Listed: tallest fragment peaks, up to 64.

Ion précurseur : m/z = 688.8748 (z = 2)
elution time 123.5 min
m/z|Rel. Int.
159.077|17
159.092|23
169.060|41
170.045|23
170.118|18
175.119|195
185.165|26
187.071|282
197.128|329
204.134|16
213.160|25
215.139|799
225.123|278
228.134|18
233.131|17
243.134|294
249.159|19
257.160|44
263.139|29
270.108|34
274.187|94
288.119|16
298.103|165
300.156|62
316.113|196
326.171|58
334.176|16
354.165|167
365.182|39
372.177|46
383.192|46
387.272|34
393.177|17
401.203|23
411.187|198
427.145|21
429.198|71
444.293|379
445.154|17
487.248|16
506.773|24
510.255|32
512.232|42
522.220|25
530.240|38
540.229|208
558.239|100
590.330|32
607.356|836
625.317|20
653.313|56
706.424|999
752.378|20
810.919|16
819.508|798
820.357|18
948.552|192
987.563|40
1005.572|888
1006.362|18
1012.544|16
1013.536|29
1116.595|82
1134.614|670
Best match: ELEGEIVYGIVR [very strong, 99%]
Modified residues: none | Molecular formula: C62H101N15O20 | Monoisotopic mass: 1375.7347 Da | Matched intensity: 89% | Bonds covered: 10 of 11 | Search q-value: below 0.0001
Assigned peaks: y6 706.42; y9 1005.57; y5 607.36; a2 215.14; y7 819.51; y10 1134.61; y4 444.29; b2 243.13; internal-EG 187.07; b2-H2O 225.12; b5-H2O 540.23; b4-H2O 411.19; internal-EGE 316.11; y1 175.12; y8 948.55; b3-H2O 354.17; internal-EGE-H2O 298.10; b5 558.24; y2 274.19; y10-H2O 1116.60; b4 429.20; internal-LEG 300.16; b6-H2O 653.31; b3 372.18; y2-NH3 257.16; internal-EG-H2O 169.06; y9-H2O 987.56; y3 387.27; y5-NH3 590.33; internal-VY 263.14; internal-IV-CO 185.17; internal-IV 213.16; a4 401.20; b7-H2O 752.38; internal-EG-CO 159.08; internal-YGI 334.18

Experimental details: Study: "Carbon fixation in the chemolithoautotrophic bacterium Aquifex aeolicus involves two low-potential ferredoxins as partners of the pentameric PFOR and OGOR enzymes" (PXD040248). Taxonomy: Aquifex aeolicus. Enzyme used for proteolysis: trypsin. The instrument in this experiment was Q Exactive; ions were fragmented by HCD.